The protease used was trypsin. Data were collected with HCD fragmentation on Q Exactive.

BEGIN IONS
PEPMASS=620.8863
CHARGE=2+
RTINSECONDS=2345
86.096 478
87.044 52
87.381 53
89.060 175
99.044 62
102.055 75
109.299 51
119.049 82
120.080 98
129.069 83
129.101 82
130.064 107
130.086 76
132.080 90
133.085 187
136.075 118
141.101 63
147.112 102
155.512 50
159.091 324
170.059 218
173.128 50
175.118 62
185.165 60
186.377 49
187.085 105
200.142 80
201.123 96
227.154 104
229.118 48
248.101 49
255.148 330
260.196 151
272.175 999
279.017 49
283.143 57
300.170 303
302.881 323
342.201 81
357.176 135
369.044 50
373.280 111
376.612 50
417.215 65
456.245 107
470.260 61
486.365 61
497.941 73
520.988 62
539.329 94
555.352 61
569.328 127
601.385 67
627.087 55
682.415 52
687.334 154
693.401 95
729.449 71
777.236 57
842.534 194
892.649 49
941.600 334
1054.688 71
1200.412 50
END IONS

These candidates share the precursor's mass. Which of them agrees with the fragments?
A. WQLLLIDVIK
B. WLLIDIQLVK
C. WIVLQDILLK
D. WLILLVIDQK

It is C, WIVLQDILLK. Tally of matched b and y ions: 3 for A, 4 for B, 10 for C and 4 for D.

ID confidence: 99%
Interpreted peaks: 86.096 L/I immonium, 129.101 y1-H2O, 130.086 y1-NH3, 147.112 y1, 159.091 W immonium, 201.123 internal DI-CO, 229.118 internal DI, 260.196 y2, 272.175 a2, 300.170 b2, 342.201 internal DIL, 357.176 internal LQD, 373.280 y3, 456.245 internal VLQD, 470.260 internal LQDI, 486.365 y4, 601.385 y5, 729.449 y6, 842.534 y7, 941.600 y8, 1054.688 y9